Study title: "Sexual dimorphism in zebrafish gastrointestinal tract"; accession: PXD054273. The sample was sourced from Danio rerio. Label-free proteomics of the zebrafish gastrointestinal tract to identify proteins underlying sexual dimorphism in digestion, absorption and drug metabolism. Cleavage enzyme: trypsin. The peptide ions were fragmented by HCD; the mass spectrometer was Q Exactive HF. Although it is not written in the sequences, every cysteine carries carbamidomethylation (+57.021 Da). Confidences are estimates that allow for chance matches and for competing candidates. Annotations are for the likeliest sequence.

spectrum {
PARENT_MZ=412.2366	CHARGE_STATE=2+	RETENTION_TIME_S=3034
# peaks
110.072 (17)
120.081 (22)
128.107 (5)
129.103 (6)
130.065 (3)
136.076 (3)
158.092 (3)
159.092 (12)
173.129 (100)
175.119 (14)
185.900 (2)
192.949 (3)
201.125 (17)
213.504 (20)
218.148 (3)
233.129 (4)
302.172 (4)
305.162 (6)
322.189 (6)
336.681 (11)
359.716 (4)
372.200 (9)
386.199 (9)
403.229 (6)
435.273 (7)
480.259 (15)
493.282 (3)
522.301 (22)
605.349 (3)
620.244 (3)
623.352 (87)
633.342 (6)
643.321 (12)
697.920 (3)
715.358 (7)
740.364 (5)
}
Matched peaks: 175.119: y1 +R | 322.189: y2 +F | 435.273: y3 +L | 522.301: y4 +S | 623.352: y5 +T | 201.125: b2 +SL | 302.172: b3 +T | 158.092: y1-17 | 305.162: y2-17 | 605.349: y5-18 | 359.716: y6-18^2 | 173.129: a2 | 403.229: parent-18^2 | 120.081: F immonium
Peptide matches:
1. SLTSLFR, 95%
Modified residues: none; Error: -1.6 ppm; Intensity explained: 66%; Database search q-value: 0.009; Source protein: Caspase-3a isoform X1 (casp3a, A0AC58JMR0); Location: 141-147; Protein's organism: Danio rerio